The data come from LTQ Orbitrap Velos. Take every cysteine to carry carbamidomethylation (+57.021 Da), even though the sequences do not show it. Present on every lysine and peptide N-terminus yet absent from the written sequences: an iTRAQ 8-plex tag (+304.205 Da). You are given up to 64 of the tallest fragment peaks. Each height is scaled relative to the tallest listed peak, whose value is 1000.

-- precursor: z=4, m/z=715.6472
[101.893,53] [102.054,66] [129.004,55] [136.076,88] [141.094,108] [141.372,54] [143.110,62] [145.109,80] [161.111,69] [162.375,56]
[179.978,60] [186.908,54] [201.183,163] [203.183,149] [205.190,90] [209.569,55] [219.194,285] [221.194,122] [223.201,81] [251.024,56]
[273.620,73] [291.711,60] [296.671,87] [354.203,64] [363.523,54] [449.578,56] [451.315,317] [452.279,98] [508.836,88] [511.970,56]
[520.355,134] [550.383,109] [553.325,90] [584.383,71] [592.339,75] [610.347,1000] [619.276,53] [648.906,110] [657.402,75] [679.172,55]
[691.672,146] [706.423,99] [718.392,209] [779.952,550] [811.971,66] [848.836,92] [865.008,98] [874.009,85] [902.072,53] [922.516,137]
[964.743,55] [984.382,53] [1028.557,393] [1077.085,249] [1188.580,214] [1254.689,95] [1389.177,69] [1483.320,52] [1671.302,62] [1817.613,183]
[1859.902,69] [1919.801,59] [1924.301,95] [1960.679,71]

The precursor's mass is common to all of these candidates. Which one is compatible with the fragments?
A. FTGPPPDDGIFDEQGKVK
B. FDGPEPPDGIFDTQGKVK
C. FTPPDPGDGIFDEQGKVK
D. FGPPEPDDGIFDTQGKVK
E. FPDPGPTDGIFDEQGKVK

It is A, FTGPPPDDGIFDEQGKVK. Matching b and y ions: 16 for A, 5 for B, 12 for C, 5 for D and 11 for E.

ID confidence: 99%
Peak assignments: b(3) (610.35), y(8) 2+ (779.95), y(13) 2+ (1028.56), y(1) (451.32), y(14) 2+ (1077.09), b(9) (1188.58), y(14) 3+ (718.39), y(11) 2+ (922.52), y(4) 2+ (520.36), y(6) 2+ (648.91), y(2) (550.38), y(7) 2+ (706.42), b(1) (452.28), y(10) 2+ (865.01), b(2) (553.33), b(3)-H2O (592.34), y(5) 2+ (584.38), imm(E) (102.05)